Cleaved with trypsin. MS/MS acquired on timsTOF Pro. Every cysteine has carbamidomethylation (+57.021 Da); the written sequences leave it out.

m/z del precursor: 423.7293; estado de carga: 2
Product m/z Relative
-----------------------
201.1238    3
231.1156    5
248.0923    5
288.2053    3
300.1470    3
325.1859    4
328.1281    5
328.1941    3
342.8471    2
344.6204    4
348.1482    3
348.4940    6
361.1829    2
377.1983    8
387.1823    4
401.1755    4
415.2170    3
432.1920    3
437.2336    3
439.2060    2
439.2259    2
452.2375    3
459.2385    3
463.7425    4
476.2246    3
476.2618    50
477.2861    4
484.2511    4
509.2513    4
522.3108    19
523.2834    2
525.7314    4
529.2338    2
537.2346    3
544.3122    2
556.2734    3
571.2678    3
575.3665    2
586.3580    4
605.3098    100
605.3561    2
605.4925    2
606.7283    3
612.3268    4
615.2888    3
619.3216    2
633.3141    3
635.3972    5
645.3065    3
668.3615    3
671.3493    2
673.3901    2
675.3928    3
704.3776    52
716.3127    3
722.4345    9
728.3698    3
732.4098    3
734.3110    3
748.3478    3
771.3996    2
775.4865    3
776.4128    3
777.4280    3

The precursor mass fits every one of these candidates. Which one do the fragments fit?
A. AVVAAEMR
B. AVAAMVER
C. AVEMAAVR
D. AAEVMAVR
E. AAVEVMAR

E - AAVEVMAR.

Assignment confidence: near certain, 98%
Peak labels:
377.1983 y3
476.2618 y4
605.3098 y5
704.3776 y6
459.2385 y4-NH3
415.2170 precursor-NH3^2
231.1156 VM internal